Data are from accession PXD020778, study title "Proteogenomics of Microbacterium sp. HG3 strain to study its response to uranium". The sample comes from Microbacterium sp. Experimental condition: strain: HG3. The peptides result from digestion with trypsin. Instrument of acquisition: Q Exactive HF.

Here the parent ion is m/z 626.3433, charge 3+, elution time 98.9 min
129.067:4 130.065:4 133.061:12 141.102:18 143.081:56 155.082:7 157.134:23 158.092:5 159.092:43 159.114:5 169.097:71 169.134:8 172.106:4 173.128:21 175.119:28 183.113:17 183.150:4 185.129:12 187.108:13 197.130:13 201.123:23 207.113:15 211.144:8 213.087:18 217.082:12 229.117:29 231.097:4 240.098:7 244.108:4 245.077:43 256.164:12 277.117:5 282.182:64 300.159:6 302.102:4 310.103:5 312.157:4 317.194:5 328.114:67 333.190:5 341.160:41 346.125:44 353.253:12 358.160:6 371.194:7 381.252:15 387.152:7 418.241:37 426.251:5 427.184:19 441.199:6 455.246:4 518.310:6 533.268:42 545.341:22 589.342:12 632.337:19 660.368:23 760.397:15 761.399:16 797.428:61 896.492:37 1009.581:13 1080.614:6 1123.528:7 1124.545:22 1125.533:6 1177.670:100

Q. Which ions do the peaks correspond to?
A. b2 = 143.081; y1-NH3 = 158.092; y1 = 175.119; b3 = 256.164; int PAL = 282.182; int DET-H2O = 328.114; y3 = 333.190; int DET = 346.125; int IDE = 358.160; b4 = 371.194; int VPAL = 381.252; int PALVH = 518.310; y5 = 545.341; y11 2+ = 589.342; y6 = 660.368; y7 = 797.428; y8 = 896.492; y9 = 1009.581; y11 = 1177.670

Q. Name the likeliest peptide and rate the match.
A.
#1 AAIDETVPALVHDLVASR, probability 0.99
Probable co-eluting peptide: VSIPGWISFEQVDTAAR (3+), giving b2 = 187.108; y3 = 317.194; y4 = 418.241; y5 = 533.268; y6 = 632.337; y7 = 760.397